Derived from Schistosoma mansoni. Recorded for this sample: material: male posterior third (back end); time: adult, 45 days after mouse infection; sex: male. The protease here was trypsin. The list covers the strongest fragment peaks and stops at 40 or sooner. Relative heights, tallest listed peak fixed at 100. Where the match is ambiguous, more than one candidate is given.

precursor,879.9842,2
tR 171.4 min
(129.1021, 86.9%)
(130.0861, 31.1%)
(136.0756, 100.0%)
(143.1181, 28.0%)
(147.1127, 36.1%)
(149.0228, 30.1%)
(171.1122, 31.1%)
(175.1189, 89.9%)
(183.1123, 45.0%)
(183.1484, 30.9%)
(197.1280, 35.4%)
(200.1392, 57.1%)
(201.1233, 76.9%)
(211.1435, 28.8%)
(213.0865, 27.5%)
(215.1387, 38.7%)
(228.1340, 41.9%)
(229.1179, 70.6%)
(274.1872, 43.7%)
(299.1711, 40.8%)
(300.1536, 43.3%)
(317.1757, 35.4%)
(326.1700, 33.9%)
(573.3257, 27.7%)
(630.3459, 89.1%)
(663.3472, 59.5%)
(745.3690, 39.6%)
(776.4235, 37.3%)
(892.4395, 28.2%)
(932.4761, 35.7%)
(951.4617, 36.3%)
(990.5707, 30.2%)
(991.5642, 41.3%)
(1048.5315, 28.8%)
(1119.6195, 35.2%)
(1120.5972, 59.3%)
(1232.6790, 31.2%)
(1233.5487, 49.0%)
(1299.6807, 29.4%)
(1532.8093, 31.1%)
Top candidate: QVIDAIETILPYEVR (99%)
Chemical formula: C80H131N19O25
Explained intensity: 32%
Protein's organism: Schistosoma mansoni
Observed mass: 1757.954 Da
Annotated peaks: 136.0756 = Y immonium | 175.1189 = y1 | 200.1392 = a2 | 228.1340 = b2 | 274.1872 = y2 | 300.1536 = internal IDA | 663.3472 = y5 | 776.4235 = y6 | 990.5707 = y8 | 1119.6195 = y9 | 1232.6790 = y10